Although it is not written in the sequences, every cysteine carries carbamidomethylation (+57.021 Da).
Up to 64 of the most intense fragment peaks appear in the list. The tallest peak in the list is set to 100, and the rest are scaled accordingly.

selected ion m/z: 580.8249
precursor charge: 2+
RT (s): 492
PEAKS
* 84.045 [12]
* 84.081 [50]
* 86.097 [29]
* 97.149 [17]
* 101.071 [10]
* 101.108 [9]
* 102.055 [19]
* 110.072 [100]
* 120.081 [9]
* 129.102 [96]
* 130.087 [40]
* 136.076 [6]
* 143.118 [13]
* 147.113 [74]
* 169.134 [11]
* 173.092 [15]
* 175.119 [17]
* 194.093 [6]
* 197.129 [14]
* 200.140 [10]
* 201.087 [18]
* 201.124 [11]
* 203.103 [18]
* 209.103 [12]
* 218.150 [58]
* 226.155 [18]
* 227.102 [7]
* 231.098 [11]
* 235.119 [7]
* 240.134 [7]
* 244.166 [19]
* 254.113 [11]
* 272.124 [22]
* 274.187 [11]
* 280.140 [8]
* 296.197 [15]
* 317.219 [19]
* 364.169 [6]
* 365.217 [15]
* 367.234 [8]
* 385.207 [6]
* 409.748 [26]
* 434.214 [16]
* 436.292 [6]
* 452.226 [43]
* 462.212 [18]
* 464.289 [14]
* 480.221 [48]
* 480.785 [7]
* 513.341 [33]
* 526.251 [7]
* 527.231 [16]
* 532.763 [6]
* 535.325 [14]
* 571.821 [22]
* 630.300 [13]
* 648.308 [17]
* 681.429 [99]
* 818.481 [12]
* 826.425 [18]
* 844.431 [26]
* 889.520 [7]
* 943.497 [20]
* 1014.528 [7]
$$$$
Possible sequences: none found
Measured neutral mass: 1159.635 Da

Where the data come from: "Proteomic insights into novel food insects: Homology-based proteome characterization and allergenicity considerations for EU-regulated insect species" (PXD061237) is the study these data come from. Recorded for this sample: material: dried whole insect powder. Proteins were cut into peptides with trypsin. Instrument for these spectra: Q Exactive HF.